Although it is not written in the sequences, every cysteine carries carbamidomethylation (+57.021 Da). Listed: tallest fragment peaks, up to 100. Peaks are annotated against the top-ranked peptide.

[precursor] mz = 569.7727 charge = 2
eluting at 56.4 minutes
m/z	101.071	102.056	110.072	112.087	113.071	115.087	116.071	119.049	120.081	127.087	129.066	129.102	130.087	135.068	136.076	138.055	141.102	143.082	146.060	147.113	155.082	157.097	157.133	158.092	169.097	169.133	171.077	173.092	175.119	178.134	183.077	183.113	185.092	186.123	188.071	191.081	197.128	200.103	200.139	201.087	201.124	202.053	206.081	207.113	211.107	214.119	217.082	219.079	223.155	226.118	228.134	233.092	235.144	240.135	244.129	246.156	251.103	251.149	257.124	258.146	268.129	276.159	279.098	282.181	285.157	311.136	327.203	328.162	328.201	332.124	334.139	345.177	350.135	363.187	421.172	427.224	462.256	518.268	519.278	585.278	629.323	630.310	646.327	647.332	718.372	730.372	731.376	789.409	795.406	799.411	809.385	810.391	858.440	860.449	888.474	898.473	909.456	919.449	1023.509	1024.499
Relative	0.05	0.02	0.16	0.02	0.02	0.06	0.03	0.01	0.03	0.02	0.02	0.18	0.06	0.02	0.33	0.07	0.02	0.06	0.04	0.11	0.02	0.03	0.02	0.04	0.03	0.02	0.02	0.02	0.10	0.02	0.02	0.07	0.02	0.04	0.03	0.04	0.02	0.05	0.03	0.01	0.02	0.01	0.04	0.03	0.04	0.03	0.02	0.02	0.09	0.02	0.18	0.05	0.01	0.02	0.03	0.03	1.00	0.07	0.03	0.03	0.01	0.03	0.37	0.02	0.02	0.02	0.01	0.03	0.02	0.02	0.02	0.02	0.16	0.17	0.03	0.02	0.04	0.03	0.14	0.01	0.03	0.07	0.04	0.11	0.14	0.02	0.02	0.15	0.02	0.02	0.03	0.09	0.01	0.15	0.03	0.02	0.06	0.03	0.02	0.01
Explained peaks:
147.113 → y1 +K
276.159 → y2 +E
363.187 → y3 +S
462.256 → y4 +V
519.278 → y5 +G
647.332 → y6 +Q
718.372 → y7 +A
789.409 → y8 +A
860.449 → y9 +A
1023.509 → y10 +Y
279.098 → b2 +DY
350.135 → b3 +A
421.172 → b4 +A
129.102 → y1-18
130.087 → y1-17
258.146 → y2-18
345.177 → y3-18
629.323 → y6-18
630.310 → y6-17
332.124 → b3-18
251.103 → a2
115.087 → AA-28 internal
143.082 → AA internal
157.097 → GV internal
200.103 → AQ internal
214.119 → AAA internal
217.082 → SE internal
226.118 → GVS-18 internal
244.129 → GVS internal
257.124 → AQG internal
285.157 → QGV internal
328.162 → AAQG internal
101.071 → Q immonium
102.056 → E immonium
136.076 → Y immonium
What it could be: {"DYAAAQGVSEK": 0.99}
PTMs: none
Chemical formula: C48H75N13O19
Calculated monoisotopic mass: 1137.5302 Da
Intensity explained: 63%
Bond coverage: 10 of 10
Organism: Bordetella bronchiseptica
Precursor neutral mass: 1137.531 Da

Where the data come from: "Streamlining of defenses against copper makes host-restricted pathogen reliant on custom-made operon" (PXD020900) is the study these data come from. Species sampled: Bordetella bronchiseptica. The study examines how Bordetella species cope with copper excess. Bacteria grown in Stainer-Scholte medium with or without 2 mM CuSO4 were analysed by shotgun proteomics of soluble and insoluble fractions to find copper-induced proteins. Sample details: material: cells; medium: Stainer-Scholte medium. Protein digestion was performed with trypsin. Recorded on Q Exactive.